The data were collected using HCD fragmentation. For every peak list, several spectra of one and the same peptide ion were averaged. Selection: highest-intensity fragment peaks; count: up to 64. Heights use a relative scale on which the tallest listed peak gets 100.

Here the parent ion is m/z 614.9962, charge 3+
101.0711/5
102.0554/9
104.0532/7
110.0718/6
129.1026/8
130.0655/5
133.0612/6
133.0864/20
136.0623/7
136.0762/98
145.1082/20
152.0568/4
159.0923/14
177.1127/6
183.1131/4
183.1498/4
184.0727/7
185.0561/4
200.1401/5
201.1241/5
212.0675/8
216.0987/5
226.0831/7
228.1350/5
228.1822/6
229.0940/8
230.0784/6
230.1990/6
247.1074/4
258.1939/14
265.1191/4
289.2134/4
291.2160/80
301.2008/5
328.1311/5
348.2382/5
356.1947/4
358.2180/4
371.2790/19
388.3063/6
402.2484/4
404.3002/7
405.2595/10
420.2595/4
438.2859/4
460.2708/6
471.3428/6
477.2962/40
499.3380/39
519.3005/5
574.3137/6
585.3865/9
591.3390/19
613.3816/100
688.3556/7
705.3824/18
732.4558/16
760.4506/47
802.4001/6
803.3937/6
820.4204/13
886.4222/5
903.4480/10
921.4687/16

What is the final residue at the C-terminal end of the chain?
Lysine, written K.

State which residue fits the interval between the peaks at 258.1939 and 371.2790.
Between the peaks lies a gap of 113.0851, matching leucine or isoleucine (L/I), for which the residue mass is 113.0841.

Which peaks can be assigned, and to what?
291.2160 (y1 +K[iTRAQ4plex]) | 477.2962 (y2 +W) | 591.3390 (y3 +N) | 705.3824 (y4 +N) | 258.1939 (b1 +[iTRAQ4plex]-I) | 371.2790 (b2 +L) | 499.3380 (b3 +Q) | 613.3816 (b4 +N) | 760.4506 (b5 +F) | 460.2708 (y2-NH3) | 574.3137 (y3-NH3) | 688.3556 (y4-NH3) | 802.4001 (y5-NH3) | 903.4480 (y6-NH3) | 230.1990 (a1) | 471.3428 (a3) | 585.3865 (a4) | 732.4558 (a5) | 216.0987 (int(TN)) | 229.0940 (int(NN)) | 247.1074 (int(YT-H2O)) | 265.1191 (int(YT)) | 356.1947 (int(LQN)) | 101.0711 (imm. Q) | 136.0762 (imm. Y) | 159.0923 (imm. W) | 145.1082 (tag ion) | 803.3937 (y5-NH3+i)

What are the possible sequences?
[iTRAQ4plex]-ILQNFYTNNNWK[iTRAQ4plex], probability 99%

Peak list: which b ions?
b1, b2, b3, b4 and b5.

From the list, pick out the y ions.
y1, y2, y3 and y4.

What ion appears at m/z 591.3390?
The signal at m/z 591.3390 corresponds to y3, namely the last 3 residues (NWK), charge 1+.